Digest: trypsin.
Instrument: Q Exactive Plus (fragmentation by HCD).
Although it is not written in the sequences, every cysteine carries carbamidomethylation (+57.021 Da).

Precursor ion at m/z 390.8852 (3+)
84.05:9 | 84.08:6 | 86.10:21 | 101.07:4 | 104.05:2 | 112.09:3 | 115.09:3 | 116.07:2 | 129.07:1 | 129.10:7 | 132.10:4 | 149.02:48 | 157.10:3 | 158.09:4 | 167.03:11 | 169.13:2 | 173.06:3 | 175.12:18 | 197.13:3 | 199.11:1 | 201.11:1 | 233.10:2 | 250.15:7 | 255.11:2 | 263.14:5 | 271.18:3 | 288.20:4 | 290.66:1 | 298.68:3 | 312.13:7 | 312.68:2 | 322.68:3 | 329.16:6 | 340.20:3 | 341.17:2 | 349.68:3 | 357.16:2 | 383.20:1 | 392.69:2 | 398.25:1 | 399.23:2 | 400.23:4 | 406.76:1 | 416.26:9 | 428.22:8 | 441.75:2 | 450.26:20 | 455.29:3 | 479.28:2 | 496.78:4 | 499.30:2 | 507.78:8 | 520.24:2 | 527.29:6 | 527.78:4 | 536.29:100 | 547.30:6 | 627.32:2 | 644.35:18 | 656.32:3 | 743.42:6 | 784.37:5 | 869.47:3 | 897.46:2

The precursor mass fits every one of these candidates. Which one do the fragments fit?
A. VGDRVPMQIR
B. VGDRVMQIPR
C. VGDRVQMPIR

A, sequence VGDRVPMQIR. A count of matched b and y ions gives 14 for A, 10 for B and 11 for C.

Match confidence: 0.99
Assigned peaks:
* 175.12 = y1
* 288.20 = y2
* 416.26 = y3
* 547.30 = y4
* 644.35 = y5
* 322.68 = y5^2+
* 743.42 = y6
* 450.26 = y7^2+
* 507.78 = y8^2+
* 536.29 = y9^2+
* 157.10 = b2
* 428.22 = b4
* 527.29 = b5
* 312.68 = b6^2+
* 158.09 = y1-NH3
* 271.18 = y2-NH3
* 398.25 = y3-H2O
* 399.23 = y3-NH3
* 627.32 = y5-NH3
* 441.75 = y7-NH3^2+
* 527.78 = y9-NH3^2+
* 129.10 = a2
* 400.23 = a4
* 499.30 = a5
* 169.13 = int VP-CO
* 173.06 = int GD
* 197.13 = int VP
* 329.16 = int GDR
* 357.16 = int PMQ
* 84.05 = imm. Q-NH3
* 86.10 = imm. L/I
* 101.07 = imm. Q
* 104.05 = imm. M
* 112.09 = imm. R-NH3